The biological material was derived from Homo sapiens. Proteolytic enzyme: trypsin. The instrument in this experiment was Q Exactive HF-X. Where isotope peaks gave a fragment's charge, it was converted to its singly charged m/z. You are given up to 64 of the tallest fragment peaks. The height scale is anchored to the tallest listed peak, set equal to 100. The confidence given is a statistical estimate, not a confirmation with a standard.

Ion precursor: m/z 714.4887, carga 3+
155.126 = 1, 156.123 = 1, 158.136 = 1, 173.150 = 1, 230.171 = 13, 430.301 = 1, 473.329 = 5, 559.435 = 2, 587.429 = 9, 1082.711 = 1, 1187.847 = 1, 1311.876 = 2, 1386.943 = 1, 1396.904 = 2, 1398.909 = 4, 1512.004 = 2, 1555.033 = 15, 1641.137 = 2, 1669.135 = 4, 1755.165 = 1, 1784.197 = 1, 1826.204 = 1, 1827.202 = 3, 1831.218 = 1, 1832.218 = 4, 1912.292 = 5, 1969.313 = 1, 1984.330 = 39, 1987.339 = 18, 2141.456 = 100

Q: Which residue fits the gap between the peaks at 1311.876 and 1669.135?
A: Taking the difference yields 357.259, in agreement with lysine (K) with a TMT 6/10/11-plex tag, residue mass 357.258.

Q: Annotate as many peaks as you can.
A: y_2 +PK(+229.16) 473.329 | y_4 +K(+229.16)K(+229.16) 1187.847 | y_7 +GAA 1386.943 | y_9 +PA 1555.033 | b_1 +(+229.16)-K(+229.16) 587.429 | b_7 1311.876 | b_8 +K(+229.16) 1669.135 | a_1 559.435 | a_8 1641.137 | precursor 2141.456 | intact tag 230.171

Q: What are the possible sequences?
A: (+229.16)-K(+229.16)PAGAAK(+229.16)K(+229.16)PK(+229.16) (0.99)

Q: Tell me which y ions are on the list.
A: y2, y4, y7 and y9.

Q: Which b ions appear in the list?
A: b1, b7 and b8.

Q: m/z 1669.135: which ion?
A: That peak, m/z 1669.135, is b_8: the first 8 residues (KPAGAAKK), charge 1+.

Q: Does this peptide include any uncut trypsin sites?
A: The missed-cleavage count is 1, with no cut after K7.